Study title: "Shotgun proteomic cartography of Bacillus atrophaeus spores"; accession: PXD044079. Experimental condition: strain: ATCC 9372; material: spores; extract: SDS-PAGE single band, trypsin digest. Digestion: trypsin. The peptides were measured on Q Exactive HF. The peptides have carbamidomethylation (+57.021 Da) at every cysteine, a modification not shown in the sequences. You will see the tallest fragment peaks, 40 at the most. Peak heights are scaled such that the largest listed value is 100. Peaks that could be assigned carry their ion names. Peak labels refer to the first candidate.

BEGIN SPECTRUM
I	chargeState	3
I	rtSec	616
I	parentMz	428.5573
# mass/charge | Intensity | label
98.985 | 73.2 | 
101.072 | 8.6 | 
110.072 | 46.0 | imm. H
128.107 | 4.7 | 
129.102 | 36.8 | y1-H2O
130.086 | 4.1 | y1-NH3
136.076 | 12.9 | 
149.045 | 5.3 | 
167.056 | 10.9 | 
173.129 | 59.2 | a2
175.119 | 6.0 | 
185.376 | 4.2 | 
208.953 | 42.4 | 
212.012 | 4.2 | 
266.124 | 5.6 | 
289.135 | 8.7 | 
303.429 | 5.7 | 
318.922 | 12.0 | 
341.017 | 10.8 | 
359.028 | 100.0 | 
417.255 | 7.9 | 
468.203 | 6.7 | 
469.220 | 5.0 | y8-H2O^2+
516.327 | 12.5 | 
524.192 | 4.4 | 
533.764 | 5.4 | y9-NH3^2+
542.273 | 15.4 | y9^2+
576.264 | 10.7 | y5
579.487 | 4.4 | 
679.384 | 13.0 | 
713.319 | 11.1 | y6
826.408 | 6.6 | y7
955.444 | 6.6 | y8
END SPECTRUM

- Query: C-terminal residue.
  The residue is lysine (K).

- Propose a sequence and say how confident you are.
  TVKEIHEENGK
Confidence: 0.99

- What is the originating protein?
  Thioredoxin reductase (BATR1942_15300, A0ABM5M1P7), residues 203 to 213.

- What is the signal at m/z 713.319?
  That peak, m/z 713.319, is y6: the last 6 residues (HEENGK), charge 1+.